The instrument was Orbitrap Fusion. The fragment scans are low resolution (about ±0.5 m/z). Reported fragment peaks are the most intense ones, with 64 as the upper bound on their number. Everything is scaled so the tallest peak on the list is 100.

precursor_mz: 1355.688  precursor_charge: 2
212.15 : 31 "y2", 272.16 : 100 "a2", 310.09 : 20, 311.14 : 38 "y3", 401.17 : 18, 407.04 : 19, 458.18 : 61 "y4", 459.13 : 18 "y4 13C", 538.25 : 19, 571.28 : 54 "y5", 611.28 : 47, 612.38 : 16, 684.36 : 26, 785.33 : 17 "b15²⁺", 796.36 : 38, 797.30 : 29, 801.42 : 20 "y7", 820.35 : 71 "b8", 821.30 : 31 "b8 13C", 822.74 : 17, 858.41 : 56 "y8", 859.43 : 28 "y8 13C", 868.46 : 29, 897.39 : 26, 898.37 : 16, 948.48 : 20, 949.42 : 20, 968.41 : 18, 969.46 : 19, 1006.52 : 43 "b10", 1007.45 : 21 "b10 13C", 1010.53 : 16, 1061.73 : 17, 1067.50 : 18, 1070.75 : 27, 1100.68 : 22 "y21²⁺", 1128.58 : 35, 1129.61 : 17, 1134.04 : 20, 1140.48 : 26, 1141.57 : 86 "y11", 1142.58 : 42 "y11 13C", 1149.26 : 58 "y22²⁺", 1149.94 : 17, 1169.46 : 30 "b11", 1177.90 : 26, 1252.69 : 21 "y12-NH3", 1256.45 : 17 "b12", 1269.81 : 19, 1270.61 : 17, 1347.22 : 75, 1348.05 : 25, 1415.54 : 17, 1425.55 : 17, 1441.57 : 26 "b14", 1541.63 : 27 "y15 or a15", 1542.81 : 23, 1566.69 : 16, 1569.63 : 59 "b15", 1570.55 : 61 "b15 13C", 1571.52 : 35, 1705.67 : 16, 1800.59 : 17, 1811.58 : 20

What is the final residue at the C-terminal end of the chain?
K = lysine.

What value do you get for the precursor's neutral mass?
The expression (m/z − 1.00728) × 2 evaluates to 2709.361 Da.

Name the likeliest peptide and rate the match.
1. K[Label:13C(6)15N(2)]YGGPPPDSVYSGQQPSVGTEIFVGK[Label:13C(6)15N(2)] [99%]